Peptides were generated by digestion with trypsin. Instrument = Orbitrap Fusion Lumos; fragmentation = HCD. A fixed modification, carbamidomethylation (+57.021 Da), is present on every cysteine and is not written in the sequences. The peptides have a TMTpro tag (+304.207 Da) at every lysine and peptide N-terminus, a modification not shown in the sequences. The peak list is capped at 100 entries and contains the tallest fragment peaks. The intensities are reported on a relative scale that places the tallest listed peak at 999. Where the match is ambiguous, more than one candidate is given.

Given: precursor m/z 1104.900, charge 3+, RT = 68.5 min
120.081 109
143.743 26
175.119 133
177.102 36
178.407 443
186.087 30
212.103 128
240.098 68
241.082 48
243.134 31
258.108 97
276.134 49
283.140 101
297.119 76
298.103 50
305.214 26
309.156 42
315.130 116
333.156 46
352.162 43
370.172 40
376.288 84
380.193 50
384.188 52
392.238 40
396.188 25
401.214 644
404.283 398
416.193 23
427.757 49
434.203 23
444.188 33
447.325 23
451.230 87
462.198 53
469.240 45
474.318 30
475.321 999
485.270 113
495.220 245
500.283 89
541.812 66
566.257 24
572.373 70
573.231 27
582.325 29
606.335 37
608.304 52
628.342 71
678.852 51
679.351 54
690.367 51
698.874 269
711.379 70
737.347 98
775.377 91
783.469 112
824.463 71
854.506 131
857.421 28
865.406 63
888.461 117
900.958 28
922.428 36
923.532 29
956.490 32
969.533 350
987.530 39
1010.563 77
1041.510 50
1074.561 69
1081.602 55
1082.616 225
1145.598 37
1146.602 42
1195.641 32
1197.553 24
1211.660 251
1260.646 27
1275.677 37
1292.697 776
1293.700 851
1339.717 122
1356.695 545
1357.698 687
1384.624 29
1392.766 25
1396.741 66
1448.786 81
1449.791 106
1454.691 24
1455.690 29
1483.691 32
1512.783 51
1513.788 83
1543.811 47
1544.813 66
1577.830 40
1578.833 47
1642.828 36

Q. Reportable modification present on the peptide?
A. Yes. To be listed: oxidation on M23.

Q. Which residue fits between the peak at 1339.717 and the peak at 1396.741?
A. Between the peaks lies a gap of 57.024, matching glycine (G), for which the residue mass is 57.021.

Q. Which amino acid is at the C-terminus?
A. That is arginine (R).

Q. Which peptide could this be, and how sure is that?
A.
- VAPPNADLEQGFQEGVPNASVIM(+15.99)QVPER [almost certain, 99%]

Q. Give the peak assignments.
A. 175.119 (y1) | 401.214 (y3) | 500.283 (y4) | 628.342 (y5) | 775.377 (y6) | 888.461 (y7) | 987.530 (y8) | 1074.561 (y9) | 1145.598 (y10) | 1356.695 (y12) | 678.852 (y12^2+) | 1512.783 (y14) | 404.283 (b1) | 475.321 (b2) | 572.373 (b3) | 783.469 (b5) | 854.506 (b6) | 969.533 (b7) | 1082.616 (b8) | 1211.660 (b9) | 1339.717 (b10) | 1396.741 (b11) | 1543.811 (b12) | 384.188 (y3-NH3) | 711.379 (y6-CH4SO) | 824.463 (y7-CH4SO) | 923.532 (y8-CH4SO) | 1010.563 (y9-CH4SO) | 1081.602 (y10-CH4SO) | 1195.641 (y11-CH4SO) | 1292.697 (y12-CH4SO) | 1448.786 (y14-CH4SO) | 1577.830 (y15-CH4SO) | 376.288 (a1) | 447.325 (a2) | 186.087 (internal NA) | 212.103 (internal PN) | 240.098 (internal EQ-H2O) | 243.134 (internal LE) | 258.108 (internal EQ) | 276.134 (internal FQ) | 283.140 (internal PNA) | 297.119 (internal EQG-H2O) | 309.156 (internal PPN) | 315.130 (internal EQG) | 333.156 (internal QGF) | 370.172 (internal PNAS) | 380.193 (internal APPN) | 462.198 (internal EQGF) | 469.240 (internal PNASV) | 495.220 (internal PPNAD) | 582.325 (internal PNASVI) | 608.304 (internal PPNADL) | 120.081 (F immonium) | 305.214 (whole tag) | 679.351 (y12^2+ isotope) | 1146.602 (y10 isotope) | 1293.700 (y12-CH4SO isotope) | 1357.698 (y12 isotope) | 1449.791 (y14-CH4SO isotope) | 1513.788 (y14 isotope) | 1544.813 (b12 isotope) | 1578.833 (y15-CH4SO isotope)

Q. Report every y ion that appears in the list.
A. y1, y3, y4, y5, y6, y7, y8, y9, y10, y12 and y14.

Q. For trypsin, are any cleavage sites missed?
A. No missed cleavages.

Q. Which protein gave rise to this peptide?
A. Mitochondrial fission factor (MFF, Q9GZY8), residues 55 to 82.